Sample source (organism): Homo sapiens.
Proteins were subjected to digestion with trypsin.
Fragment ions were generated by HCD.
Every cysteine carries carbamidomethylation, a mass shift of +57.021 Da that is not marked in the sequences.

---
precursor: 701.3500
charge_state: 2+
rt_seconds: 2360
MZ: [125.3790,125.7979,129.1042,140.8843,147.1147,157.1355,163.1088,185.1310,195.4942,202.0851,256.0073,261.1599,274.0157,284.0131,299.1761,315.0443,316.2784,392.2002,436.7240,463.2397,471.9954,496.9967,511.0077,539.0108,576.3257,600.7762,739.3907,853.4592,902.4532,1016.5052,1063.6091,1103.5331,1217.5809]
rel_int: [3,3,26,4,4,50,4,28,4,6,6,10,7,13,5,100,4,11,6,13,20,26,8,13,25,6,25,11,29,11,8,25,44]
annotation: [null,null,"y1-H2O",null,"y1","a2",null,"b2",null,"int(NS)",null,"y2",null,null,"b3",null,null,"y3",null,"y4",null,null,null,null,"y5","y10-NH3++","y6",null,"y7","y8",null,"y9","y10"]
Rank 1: AINSNYYLAMNK
Confidence: near certain, 99%
Modified residues: none
Elemental formula: C62H96N16O19S
Cleavages seen: 10 of 11
From protein: Fibroblast growth factor 10 (FGF10, O15520)
Species: Homo sapiens
Observed mass: 1400.685 Da
Residues whose order the peaks leave open: A1-I2